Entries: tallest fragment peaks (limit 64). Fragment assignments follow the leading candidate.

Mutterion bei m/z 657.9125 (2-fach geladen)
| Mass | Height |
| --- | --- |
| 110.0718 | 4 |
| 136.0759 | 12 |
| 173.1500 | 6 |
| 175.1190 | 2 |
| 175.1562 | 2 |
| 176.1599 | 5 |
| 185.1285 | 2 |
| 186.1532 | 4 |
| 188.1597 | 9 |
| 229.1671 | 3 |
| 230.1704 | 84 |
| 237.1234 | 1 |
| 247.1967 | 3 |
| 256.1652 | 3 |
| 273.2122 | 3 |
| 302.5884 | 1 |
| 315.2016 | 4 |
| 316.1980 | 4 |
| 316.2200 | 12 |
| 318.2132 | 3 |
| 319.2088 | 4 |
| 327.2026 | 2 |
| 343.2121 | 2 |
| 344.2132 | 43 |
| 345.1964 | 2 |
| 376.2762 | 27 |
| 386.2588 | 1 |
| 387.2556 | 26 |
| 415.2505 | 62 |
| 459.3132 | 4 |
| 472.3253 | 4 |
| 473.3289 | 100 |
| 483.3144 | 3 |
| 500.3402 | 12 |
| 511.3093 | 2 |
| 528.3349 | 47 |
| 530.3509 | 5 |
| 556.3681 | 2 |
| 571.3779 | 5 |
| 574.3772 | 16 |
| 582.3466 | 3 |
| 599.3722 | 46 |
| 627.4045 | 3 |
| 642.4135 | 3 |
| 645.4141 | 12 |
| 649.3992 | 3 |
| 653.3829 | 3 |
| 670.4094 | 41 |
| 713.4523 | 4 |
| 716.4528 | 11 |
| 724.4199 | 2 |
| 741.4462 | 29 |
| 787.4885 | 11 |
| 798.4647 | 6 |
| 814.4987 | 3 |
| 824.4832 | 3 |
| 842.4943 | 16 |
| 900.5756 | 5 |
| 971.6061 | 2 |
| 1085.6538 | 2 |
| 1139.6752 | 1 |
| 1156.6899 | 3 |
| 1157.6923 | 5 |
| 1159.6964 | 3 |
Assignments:
376.2762  y_1+ +K(tmt)
473.3289  y_2+ +P
574.3772  y_3+ +T
645.4141  y_4+ +A
716.4528  y_5+ +A
787.4885  y_6+ +A
900.5756  y_7+ +L
971.6061  y_8+ +A
344.2132  b_1+ +(tmt)-N
415.2505  b_2+ +A
528.3349  b_3+ +L
599.3722  b_4+ +A
670.4094  b_5+ +A
741.4462  b_6+ +A
842.4943  b_7+ +T
556.3681  y_3-H2O+
627.4045  y_4-H2O+
511.3093  b_3-NH3+
582.3466  b_4-NH3+
653.3829  b_5-NH3+
724.4199  b_6-NH3+
824.4832  b_7-H2O+
316.2200  a_1+
387.2556  a_2+
500.3402  a_3+
571.3779  a_4+
642.4135  a_5+
713.4523  a_6+
814.4987  a_7+
649.3992  precursor-NH3++
185.1285  AL internal
256.1652  ALA internal
327.2026  ALAA internal
230.1704  intact tag
Possible sequences:
#1 (tmt)-NALAAATPK(tmt) (confident, 99%)
Modified residues: a TMT 6/10/11-plex tag on the N-terminus and a TMT 6/10/11-plex tag on K9; Elemental formula: C53[13C]8H105N13[15N]2O16; Calculated monoisotopic mass: 1313.8073 Da; Precursor error: +2.4 ppm; Matched intensity: 85%; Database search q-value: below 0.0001; Species: Mus musculus; Observed mass: 1313.810 Da; Residues the ladder does not order: none

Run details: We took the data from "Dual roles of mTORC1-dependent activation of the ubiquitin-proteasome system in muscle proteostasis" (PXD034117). The sample analysed here came from Mus musculus. Recorded for this sample: material: skeletal muscle. enzyme=trypsin. Note that the instrument was Q Exactive HF.